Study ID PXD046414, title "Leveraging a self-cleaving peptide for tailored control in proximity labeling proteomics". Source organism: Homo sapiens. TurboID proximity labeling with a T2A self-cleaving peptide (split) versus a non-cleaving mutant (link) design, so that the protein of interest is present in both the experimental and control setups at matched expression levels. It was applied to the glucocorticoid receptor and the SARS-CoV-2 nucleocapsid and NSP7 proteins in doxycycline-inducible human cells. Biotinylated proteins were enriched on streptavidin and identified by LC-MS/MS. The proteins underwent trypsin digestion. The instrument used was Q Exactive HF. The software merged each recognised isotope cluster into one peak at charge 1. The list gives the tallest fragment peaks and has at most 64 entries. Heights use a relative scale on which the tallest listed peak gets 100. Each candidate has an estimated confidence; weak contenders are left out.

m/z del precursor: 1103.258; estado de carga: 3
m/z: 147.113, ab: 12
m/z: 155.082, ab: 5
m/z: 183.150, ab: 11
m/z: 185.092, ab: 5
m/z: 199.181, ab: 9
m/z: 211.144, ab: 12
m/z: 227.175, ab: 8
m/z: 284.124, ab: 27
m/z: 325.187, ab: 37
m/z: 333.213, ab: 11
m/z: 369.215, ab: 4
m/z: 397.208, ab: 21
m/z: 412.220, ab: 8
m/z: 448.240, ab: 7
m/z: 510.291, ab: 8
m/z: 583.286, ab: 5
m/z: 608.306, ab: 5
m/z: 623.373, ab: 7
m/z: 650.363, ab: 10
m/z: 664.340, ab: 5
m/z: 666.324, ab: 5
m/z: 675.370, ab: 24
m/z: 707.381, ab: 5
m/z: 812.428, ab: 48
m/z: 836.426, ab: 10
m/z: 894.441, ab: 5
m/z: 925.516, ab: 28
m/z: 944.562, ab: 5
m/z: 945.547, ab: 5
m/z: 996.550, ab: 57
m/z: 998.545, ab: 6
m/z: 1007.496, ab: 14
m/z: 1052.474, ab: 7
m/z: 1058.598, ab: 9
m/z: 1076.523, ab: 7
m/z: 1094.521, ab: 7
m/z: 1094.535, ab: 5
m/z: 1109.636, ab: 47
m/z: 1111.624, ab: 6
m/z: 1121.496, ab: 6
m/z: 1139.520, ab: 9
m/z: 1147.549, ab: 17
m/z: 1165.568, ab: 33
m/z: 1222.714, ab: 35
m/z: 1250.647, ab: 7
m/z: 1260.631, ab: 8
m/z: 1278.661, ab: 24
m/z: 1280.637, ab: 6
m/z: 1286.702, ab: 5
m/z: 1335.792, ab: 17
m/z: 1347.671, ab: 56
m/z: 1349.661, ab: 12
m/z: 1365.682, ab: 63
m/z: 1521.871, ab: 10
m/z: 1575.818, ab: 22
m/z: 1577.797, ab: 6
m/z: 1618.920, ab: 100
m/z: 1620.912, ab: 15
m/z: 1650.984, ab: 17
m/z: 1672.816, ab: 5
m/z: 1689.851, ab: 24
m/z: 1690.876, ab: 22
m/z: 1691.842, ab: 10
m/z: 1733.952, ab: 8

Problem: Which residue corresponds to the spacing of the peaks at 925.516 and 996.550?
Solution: For a gap of 71.034, the match is alanine (A), with residue mass 71.037.

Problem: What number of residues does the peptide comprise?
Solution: Residues: 32.

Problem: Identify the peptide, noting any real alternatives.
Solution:
1. LLGTQHGEGNSALSPLNPGELLIALHNIDSVK | 99%

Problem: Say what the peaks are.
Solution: 147.113 [y(1) +K], 333.213 [y(3) +SV], 448.240 [y(4) +D], 675.370 [y(6) +NI], 812.428 [y(7) +H], 925.516 [y(8) +L], 996.550 [y(9) +A], 1109.636 [y(10) +I], 1222.714 [y(11) +L], 1335.792 [y(12) +L], 1521.871 [y(14) +GE], 1618.920 [y(15) +P], 227.175 [b(2) +LL], 650.363 [b(6)], 707.381 [b(7) +G], 836.426 [b(8) +E], 1007.496 [b(10) +GN], 1094.521 [b(11) +S], 1165.568 [b(12) +A], 583.286 [b(12)^2], 1278.661 [b(13) +L], 1365.682 [b(14) +S], 1575.818 [b(16) +PL], 1689.851 [b(17) +N], 1076.523 [b(11)-18], 1147.549 [b(12)-18], 1260.631 [b(13)-18], 1347.671 [b(14)-18], 1672.816 [b(17)-17], 199.181 [a(2)], 1250.647 [a(13)], 155.082 [internal-PG], 183.150 [internal-PL-28], 185.092 [internal-SP], 211.144 [internal-PL], 284.124 [internal-PGE], 325.187 [internal-PLN], 369.215 [internal-ALSP], 397.208 [internal-PGEL], 412.220 [internal-SPLN], 510.291 [internal-PGELL], 608.306 [internal-PLNPGE], 623.373 [internal-PGELLI]

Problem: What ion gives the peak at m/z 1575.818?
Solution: m/z 1575.818 is labelled b(16), which refers to the first 16 residues (LLGTQHGEGNSALSPL), charge 1+.

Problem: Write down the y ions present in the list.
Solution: y1, y3, y4, y6, y7, y8, y9, y10, y11, y12, y14 and y15.